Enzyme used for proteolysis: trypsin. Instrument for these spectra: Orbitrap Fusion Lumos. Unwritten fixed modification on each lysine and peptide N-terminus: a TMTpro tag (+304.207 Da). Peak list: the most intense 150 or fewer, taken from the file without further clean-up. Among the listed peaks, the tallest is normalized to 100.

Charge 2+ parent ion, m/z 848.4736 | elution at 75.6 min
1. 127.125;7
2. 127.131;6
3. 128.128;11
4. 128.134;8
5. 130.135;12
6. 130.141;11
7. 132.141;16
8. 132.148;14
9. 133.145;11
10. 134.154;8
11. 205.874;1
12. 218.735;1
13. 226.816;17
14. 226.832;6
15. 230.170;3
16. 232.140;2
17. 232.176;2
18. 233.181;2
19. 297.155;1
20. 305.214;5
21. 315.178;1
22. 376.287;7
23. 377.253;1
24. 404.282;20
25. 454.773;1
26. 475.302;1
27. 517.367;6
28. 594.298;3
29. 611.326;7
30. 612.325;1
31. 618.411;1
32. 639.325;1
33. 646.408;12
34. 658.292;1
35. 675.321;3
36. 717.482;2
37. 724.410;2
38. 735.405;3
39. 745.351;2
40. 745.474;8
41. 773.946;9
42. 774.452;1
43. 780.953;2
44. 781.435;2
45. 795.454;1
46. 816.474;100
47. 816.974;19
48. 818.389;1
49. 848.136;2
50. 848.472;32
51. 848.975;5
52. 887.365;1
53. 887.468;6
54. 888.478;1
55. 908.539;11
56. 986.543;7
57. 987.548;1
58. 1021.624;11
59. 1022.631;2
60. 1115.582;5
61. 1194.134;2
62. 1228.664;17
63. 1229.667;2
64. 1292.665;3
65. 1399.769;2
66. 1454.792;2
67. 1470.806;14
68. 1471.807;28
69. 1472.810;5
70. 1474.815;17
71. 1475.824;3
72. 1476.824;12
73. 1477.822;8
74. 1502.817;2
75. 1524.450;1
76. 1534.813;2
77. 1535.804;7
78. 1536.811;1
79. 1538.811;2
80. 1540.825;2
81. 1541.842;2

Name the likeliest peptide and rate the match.
VLEVYLPAQM(ox)GR
Conf.: 0.99
Other candidates: -

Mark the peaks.
232.140 (y2); 675.321 (y6); 1292.665 (y11); 404.282 (b1); 517.367 (b2); 646.408 (b3); 745.474 (b4); 908.539 (b5); 1021.624 (b6); 315.178 (y3-CH4SO); 611.326 (y6-CH4SO); 658.292 (y6-NH3); 724.410 (y7-CH4SO); 887.468 (y8-CH4SO); 986.543 (y9-CH4SO); 1115.582 (y10-CH4SO); 1228.664 (y11-CH4SO); 376.287 (a1); 618.411 (a3); 717.482 (a4); 816.474 (parent-CH4SO++); 848.472 (parent++); 297.155 (int(PAQ)); 305.214 (whole tag); 127.125 (reporter); 127.131 (reporter); 128.128 (reporter); 128.134 (reporter); 130.135 (reporter); 130.141 (reporter); 132.141 (reporter); 132.148 (reporter); 133.145 (reporter); 134.154 (reporter); 612.325 (y6-CH4SO 13C); 816.974 (parent-CH4SO++ 13C); 848.975 (parent++ 13C); 888.478 (y8-CH4SO 13C); 987.548 (y9-CH4SO 13C); 1022.631 (b6 13C); 1229.667 (y11-CH4SO 13C)

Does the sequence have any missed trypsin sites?
The peptide contains none.

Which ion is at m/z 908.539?
What appears at m/z 908.539 is b5, namely the first 5 residues (VLEVY), charge 1+.

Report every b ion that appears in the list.
b1, b2, b3, b4, b5 and b6.

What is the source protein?
Glutamyl-tRNA amidotransferase (Bd0240, Q6MR59), residues 86 to 97.